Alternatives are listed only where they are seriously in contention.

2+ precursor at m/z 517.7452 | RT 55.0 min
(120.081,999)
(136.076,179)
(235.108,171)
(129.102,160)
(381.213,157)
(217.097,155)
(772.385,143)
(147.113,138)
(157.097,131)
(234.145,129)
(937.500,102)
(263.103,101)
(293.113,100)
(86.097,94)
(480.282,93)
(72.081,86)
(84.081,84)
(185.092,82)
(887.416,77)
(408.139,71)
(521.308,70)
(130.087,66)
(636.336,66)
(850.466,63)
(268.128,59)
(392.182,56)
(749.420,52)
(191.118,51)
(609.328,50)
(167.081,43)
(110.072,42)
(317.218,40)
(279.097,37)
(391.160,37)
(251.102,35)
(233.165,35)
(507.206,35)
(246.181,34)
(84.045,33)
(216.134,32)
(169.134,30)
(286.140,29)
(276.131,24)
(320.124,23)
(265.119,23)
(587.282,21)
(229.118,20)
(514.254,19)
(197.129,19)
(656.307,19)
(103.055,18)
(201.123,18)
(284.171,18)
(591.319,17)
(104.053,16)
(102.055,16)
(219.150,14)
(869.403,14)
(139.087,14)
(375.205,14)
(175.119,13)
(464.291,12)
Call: FDYEVFSK (prob. 99%)
PTMs: none | Elemental formula: C50H67N9O15 | Monoisotopic mass: 1033.4757 Da | Mass error: +0.2 ppm | Share of listed intensity explained: 68% | Order not fixed by the main ion series: none
Peak assignments: imm. V 72.081 | imm. E-H2O 84.045 | imm. K-NH3 84.081 | imm. E 102.055 | imm. F 120.081 | y1-H2O 129.102 | y1-NH3 130.087 | imm. Y 136.076 | y1 147.113 | int. EV-CO 201.123 | y2-H2O 216.134 | int. EV 229.118 | y2 234.145 | a2 235.108 | int. DY-CO 251.102 | b2 263.103 | int. YE-CO 265.119 | int. DY 279.097 | int. YE 293.113 | y3 381.213 | int. YEV 392.182 | int. DYE 408.139 | y4 480.282 | int. DYEV 507.206 | y5-H2O 591.319 | y5 609.328 | y6 772.385 | y7-H2O 869.403 | y7 887.416

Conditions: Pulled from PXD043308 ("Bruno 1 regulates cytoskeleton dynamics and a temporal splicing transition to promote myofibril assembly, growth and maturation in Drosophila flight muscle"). Taxonomy: Drosophila melanogaster. Recorded for this sample: material: flight muscle. Digestion of the proteins employed trypsin. The instrument was Q Exactive HF, and the fragmentation method was HCD.